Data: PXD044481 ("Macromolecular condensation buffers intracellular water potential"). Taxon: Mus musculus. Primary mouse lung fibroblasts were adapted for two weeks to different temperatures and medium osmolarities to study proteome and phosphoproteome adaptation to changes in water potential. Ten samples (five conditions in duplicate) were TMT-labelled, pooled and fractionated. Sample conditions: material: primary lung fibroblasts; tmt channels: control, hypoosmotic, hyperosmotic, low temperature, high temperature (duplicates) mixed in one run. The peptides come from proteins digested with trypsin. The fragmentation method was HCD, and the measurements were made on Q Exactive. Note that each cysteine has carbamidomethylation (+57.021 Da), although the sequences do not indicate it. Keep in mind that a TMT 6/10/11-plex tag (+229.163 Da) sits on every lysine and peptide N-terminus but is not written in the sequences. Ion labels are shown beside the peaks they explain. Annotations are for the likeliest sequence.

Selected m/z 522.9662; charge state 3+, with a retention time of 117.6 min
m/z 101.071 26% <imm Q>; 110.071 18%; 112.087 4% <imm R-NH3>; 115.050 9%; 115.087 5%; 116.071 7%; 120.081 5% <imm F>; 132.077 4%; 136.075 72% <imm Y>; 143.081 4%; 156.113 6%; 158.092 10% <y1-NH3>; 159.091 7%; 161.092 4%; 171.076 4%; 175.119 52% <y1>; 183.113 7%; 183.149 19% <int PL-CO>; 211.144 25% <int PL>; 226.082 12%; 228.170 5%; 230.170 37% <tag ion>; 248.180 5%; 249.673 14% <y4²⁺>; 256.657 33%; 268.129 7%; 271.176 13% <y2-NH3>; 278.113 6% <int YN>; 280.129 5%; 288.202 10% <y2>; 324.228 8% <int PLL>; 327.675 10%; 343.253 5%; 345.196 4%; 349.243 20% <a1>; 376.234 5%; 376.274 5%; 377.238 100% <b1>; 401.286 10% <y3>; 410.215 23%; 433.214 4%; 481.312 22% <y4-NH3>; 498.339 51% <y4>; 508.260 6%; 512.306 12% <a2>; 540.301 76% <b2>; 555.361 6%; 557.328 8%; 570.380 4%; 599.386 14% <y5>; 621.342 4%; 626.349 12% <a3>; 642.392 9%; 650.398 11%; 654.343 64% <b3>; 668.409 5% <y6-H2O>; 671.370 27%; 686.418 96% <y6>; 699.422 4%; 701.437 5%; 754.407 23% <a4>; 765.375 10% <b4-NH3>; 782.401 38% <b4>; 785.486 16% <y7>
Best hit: FYNQVSTPLLR (near certain, 99%)
PTMs: only the fixed ones | Molecular formula: C70[13C]4H116N17[15N]O19 | Calculated mass: 1565.8769 Da | Bonds covered: 10 of 10 | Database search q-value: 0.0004 | Organism: Mus musculus | Measured neutral mass: 1565.877 Da